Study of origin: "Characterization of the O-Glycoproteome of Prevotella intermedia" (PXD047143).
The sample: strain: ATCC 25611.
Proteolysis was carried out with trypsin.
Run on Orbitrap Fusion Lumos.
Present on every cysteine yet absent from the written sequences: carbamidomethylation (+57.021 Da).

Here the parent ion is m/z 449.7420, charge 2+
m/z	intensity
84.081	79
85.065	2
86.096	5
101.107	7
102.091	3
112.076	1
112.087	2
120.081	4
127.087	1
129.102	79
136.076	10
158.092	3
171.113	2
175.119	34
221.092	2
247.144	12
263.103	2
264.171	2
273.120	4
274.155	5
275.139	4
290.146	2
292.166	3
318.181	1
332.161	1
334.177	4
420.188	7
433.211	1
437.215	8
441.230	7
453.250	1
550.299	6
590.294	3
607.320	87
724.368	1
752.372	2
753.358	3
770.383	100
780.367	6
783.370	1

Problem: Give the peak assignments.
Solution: y(1) (175.119) | y(2) (290.146) | y(3) (437.215) | y(4) (550.299) | y(5) (607.320) | y(6) (770.383) | b(2) (292.166) | b(6) (724.368) | y(1)-NH3 (158.092) | y(2)-NH3 (273.120) | y(3)-NH3 (420.188) | y(5)-NH3 (590.294) | y(6)-H2O (752.372) | y(6)-NH3 (753.358) | b(2)-H2O (274.155) | b(2)-NH3 (275.139) | b(3)-NH3 (332.161) | a(1) (101.107) | a(2) (264.171) | prec-NH3++ (441.230) | internal GL (171.113) | internal YG (221.092) | internal FD (263.103) | internal GLF (318.181) | internal YGL (334.177) | internal GLFD (433.211) | immonium K-NH3 (84.081) | immonium L/I (86.096) | immonium R-NH3 (112.087) | immonium F (120.081) | immonium Y (136.076)

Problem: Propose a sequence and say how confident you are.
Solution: KYGLFDR [99%]

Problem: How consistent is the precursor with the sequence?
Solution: A theoretical m/z of 449.7427 puts the error at -1.6 ppm.

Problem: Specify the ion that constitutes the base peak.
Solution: m/z 770.383 is y(6): the last 6 residues (YGLFDR), charge 1+.

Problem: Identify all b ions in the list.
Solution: b2 and b6.